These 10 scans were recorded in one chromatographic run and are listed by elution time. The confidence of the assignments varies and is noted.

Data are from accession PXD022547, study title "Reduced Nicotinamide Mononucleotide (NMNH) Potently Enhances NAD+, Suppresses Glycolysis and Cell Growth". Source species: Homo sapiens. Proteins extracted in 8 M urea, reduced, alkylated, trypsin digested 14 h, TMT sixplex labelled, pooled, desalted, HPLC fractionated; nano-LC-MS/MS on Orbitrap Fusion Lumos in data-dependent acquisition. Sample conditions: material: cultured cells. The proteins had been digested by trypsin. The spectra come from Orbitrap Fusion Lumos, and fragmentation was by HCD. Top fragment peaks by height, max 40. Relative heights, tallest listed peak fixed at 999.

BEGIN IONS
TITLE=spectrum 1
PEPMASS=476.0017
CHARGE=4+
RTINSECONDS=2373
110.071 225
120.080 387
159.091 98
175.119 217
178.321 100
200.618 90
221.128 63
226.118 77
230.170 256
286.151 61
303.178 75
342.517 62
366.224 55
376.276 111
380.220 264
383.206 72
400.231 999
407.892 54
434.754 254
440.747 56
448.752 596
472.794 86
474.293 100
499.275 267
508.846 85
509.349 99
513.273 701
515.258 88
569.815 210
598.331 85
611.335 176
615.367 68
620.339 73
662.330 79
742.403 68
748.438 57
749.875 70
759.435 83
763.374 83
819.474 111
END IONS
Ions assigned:
y(1) +R	175.119
y(2) +Q	303.178
y(3) +P	400.231
y(3) 2+	200.618
y(4) +D	515.258
y(5) +F	662.330
y(6) +T	763.374
b(4)	759.435
b(4) 2+	380.220
b(5) 2+ +H	448.752
b(6) 2+ +E	513.273
b(6) 3+	342.517
b(7) 2+ +L	569.815
b(8) 2+ +T	620.339
y(2)-NH3	286.151
y(3)-NH3	383.206
b(4)-NH3	742.403
b(8)-H2O 2+	611.335
int PQ	226.118
Imm-H	110.071
Imm-F	120.080
whole tag	230.170
First choice: [TMT6plex]-RFPEHELTFDPQR (near certain, 99%)
Taxon: Homo sapiens; Observed mass: 1899.978 Da

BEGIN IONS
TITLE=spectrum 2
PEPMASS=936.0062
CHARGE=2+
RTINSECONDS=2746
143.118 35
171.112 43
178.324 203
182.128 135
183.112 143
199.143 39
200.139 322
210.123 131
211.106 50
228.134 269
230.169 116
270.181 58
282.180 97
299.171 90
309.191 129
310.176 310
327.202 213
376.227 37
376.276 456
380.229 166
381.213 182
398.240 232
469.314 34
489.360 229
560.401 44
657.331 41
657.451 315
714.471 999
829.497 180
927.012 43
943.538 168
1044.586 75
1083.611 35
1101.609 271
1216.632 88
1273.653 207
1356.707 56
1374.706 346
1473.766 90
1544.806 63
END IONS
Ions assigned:
y(1) +K[TMT6plex]	376.276
y(2) +L	489.360
y(3) +A	560.401
y(4) +P	657.451
y(5) +G	714.471
y(6) +D	829.497
y(7) +N	943.538
y(8) +T	1044.586
y(9) +G	1101.609
y(10) +D	1216.632
y(11) +G	1273.653
y(12) +T	1374.706
y(13) +V	1473.766
y(14) +A	1544.806
b(2) +QV	228.134
b(3) +V	327.202
b(4) +A	398.240
y(12)-H2O	1356.707
b(2)-H2O	210.123
b(2)-NH3	211.106
b(3)-H2O	309.191
b(3)-NH3	310.176
b(4)-H2O	380.229
b(4)-NH3	381.213
a(2)	200.139
int VA-CO	143.118
int VA	171.112
int VV	199.143
int VVA	270.181
int PAL	282.180
whole tag	230.169
First choice: QVVAVTGDGTNDGPALK[TMT6plex] (near certain, 99%)
Observed mass: 1869.998 Da

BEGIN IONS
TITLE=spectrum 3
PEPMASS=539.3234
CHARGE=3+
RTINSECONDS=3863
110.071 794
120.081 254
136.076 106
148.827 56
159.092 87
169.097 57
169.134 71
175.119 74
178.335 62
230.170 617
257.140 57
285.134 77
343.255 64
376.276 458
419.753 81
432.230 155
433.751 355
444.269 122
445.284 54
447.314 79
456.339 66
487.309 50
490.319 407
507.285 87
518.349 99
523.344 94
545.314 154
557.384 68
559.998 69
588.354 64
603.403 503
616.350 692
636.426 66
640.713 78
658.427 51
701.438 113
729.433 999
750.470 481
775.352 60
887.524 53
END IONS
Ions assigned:
y(1) +K[TMT6plex]	376.276
y(2) +N	490.319
y(3) +L	603.403
y(4) +F	750.470
y(5) +H	887.524
y(5) 2+	444.269
b(2) +[TMT6plex]-SD	432.230
b(3) +L	545.314
b(4) +A	616.350
b(5) +L	729.433
b(6) 2+ +H	433.751
b(7) 2+ +F	507.285
a(4)	588.354
a(5)	701.438
int HF-CO	257.140
int HF	285.134
Imm-H	110.071
Imm-F	120.081
whole tag	230.170
First choice: [TMT6plex]-SDLALHFLNK[TMT6plex] (near certain, 99%)
Taxon: Homo sapiens; Observed mass: 1614.948 Da

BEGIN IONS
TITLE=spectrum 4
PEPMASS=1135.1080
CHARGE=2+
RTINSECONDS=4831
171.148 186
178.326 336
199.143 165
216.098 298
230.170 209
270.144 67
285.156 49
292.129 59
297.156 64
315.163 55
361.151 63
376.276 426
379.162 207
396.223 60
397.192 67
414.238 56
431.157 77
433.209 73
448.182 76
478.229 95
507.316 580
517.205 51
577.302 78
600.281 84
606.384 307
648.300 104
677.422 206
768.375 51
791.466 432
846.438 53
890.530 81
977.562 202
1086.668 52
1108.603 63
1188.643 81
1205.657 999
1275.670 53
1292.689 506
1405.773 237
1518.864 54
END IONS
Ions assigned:
y(1) +K[TMT6plex]	376.276
y(2) +M	507.316
y(3) +V	606.384
y(4) +A	677.422
y(5) +N	791.466
y(6) +V	890.530
y(7) +S	977.562
y(8) +M	1108.603
y(9) +P	1205.657
y(10) +S	1292.689
y(11) +L	1405.773
y(12) +L	1518.864
b(2) +VV	199.143
b(4) +SQ	414.238
b(5) +Y	577.302
y(9)-NH3	1188.643
y(10)-NH3	1275.670
b(4)-H2O	396.223
b(8)-H2O	846.438
a(2)	171.148
int SQ	216.098
int VNA	285.156
int QY	292.129
int VSQ-H2O	297.156
int VSQ	315.163
int SQY-H2O	361.151
int SQY	379.162
int VSQY	478.229
int PMSVNA	600.281
whole tag	230.170
First choice: VVSQYSSLLSPMSVNAVMK[TMT6plex] (near certain, 99%)
Taxon: Homo sapiens; Observed mass: 2268.201 Da

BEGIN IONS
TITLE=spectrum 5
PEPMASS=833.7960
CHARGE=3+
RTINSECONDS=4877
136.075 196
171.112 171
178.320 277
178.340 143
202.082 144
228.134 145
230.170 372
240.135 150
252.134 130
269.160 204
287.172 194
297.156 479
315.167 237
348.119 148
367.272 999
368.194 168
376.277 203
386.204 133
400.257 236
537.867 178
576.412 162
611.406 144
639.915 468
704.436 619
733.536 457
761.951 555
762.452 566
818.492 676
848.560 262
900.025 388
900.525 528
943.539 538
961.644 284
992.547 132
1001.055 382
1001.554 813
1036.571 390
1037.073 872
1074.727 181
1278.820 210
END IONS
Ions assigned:
y(1) +K[TMT6plex]	376.277
y(2) +K[TMT6plex]	733.536
y(2) 2+	367.272
y(3) +D	848.560
y(4) +L	961.644
y(5) +L	1074.727
y(5) 2+	537.867
y(6) 2+ +F	611.406
y(7) +G	1278.820
y(7) 2+	639.915
y(8) 2+ +E	704.436
y(9) 2+ +D	761.951
y(10) 2+ +L	818.492
y(11) 2+ +Y	900.025
y(12) 2+ +S	943.539
y(13) 2+ +D	1001.055
y(14) 2+ +A	1036.571
b(2) +LG	171.112
b(3) +G	228.134
b(4) +S	315.167
y(13)-NH3 2+	992.547
b(4)-H2O	297.156
a(4)	287.172
int GGS	202.082
Imm-Y	136.075
whole tag	230.170
y(9) 2+ isotope	762.452
y(11) 2+ isotope	900.525
y(13) 2+ isotope	1001.554
y(14) 2+ isotope	1037.073
First choice: LGGSLADSYLDEGFLLDK[TMT6plex]K[TMT6plex] (near certain, 99%)
Taxon: Homo sapiens; Observed mass: 2498.366 Da

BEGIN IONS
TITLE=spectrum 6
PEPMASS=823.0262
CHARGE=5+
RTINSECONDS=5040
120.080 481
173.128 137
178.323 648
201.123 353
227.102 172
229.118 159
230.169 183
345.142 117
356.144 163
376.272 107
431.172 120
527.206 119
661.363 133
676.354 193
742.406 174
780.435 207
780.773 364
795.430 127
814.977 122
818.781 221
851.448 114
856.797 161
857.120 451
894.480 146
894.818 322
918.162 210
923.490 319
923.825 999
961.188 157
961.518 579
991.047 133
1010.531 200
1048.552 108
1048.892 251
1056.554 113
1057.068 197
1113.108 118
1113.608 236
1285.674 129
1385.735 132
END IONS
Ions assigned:
y(15) 2+	991.047
y(17) 2+ +LM	1113.108
y(17) 3+	742.406
y(21) 3+	894.480
y(22) 3+ +S	923.490
y(23) 3+ +L	961.188
b(2) +VE	229.118
a(2)	201.123
int ESGA	345.142
int PEE	356.144
Imm-F	120.080
whole tag	230.169
y(21) 3+ isotope	894.818
y(22) 3+ isotope	923.825
y(17) 2+ isotope	1113.608
First choice: VESGALGPEENFLSLDDILMSHEK[TMT6plex]LPVRTETAMPR (toss-up, 60%)
Observed mass: 4110.095 Da

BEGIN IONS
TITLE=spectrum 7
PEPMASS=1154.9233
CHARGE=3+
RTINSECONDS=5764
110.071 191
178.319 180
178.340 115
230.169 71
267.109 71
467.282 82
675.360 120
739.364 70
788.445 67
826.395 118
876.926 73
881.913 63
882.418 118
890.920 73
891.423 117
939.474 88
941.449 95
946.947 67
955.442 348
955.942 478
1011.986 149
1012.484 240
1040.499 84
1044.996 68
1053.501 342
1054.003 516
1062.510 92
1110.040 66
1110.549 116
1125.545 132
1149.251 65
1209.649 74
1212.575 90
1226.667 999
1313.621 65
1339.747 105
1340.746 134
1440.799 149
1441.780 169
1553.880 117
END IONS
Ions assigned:
y(6)	675.360
y(7) +I	788.445
y(11)	1226.667
y(12) +I	1339.747
y(13) +T	1440.799
y(14) +L	1553.880
b(4)	739.364
b(5) +S	826.395
b(6) +L	939.474
b(8) +DA	1125.545
b(9) +S	1212.575
b(10) +T	1313.621
b(14) 2+	890.920
b(15) 2+ +E	955.442
b(16) 2+ +L	1011.986
b(17) 2+ +T	1062.510
y(11)-NH3	1209.649
b(14)-H2O 2+	881.913
b(17)-H2O 2+	1053.501
b(17)-NH3 2+	1054.003
b(18)-H2O 2+	1110.040
precursor-NH3 3+	1149.251
int HE	267.109
Imm-H	110.071
whole tag	230.169
b(14)-H2O 2+ isotope	882.418
b(14) 2+ isotope	891.423
b(15) 2+ isotope	955.942
b(16) 2+ isotope	1012.484
b(18)-H2O 2+ isotope	1110.549
y(12) isotope	1340.746
First choice: [TMT6plex]-GYW[Dioxidation]ASLDASTQTTHELTIPNNLIGC[Carbamidomethyl]IIGR (long shot, 35%)
Observed mass: 3461.748 Da

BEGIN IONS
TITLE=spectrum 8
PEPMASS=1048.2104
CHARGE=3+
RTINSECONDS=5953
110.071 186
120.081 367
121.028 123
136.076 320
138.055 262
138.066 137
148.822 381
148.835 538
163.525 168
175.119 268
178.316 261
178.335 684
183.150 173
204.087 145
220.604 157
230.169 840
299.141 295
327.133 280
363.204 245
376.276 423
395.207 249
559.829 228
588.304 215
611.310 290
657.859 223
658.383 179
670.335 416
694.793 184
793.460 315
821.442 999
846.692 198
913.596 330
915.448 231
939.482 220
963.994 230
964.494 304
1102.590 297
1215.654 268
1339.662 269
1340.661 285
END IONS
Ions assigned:
y(1) +R	175.119
y(3) +GY	395.207
y(11)	1339.662
y(11) 2+	670.335
y(17) 2+	964.494
b(3) +[TMT6plex]-MYS	611.310
b(5) +PI	821.442
b(8) +PPS	1102.590
b(9) +L	1215.654
int PPPA	363.204
Imm-Y	136.076
whole tag	230.169
y(11) isotope	1340.661
First choice: [TMT6plex]-MYSPIPPSLPPPAPQ[Deamidated]PPLYYPVDGYR (toss-up, 55%) / [TMT6plex]-MYSPIPPSLPPPAPQPPLYYPVDGYR via the M+1 peak (long shot, 20%)
Observed mass: 3141.609 Da

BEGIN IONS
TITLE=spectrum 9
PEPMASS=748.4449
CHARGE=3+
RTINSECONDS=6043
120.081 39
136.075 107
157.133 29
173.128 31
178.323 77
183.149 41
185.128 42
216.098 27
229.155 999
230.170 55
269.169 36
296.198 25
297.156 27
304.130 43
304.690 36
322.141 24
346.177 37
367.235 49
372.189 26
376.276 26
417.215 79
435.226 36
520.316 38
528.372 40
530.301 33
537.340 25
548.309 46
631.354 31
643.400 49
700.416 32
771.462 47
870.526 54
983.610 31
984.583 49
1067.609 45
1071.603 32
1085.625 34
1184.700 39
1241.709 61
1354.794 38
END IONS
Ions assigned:
y(2) +PI	229.155
b(2) +IA	185.128
b(4) +YS	435.226
b(5) +L	548.309
b(4)-H2O	417.215
b(5)-H2O	530.301
b(7)-H2O	700.416
b(10)-H2O 2+	643.400
a(2)	157.133
a(5)	520.316
int NT	216.098
int AYS-H2O	304.130
int AYS	322.141
int VGIP	367.235
int NTVG	372.189
int GLK[TMT6plex]	528.372
Imm-Y	136.075
whole tag	230.170
First choice: IAYSLLGLK[TMT6plex]DQVNTVGIPI (toss-up, 60%)
Observed mass: 2242.313 Da

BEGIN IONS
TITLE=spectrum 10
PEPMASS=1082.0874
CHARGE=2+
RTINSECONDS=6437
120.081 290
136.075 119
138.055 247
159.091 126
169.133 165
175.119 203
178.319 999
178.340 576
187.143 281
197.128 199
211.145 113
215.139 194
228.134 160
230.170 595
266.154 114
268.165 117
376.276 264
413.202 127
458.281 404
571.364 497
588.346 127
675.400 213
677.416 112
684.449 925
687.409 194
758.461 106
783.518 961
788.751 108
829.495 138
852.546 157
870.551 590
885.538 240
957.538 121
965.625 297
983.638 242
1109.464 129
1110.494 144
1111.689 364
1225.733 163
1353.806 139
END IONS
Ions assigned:
b(2) +[TMT6plex]-ID	458.281
b(3) +L	571.364
b(4) +L	684.449
b(5) +V	783.518
b(6) +S	870.551
b(7) +L	983.638
b(8) +Q	1111.689
b(9) +N	1225.733
b(10) +Q	1353.806
b(6)-H2O	852.546
b(7)-H2O	965.625
int LT-CO	187.143
int LT-H2O	197.128
int LT	215.139
int NL	228.134
Imm-F	120.081
whole tag	230.170
First choice: [TMT6plex]-IDLLVSLQNQGNNLTGSF via the M+1 peak (near certain, 99%)
Taxon: Homo sapiens; Observed mass: 2162.160 Da (M+1 peak)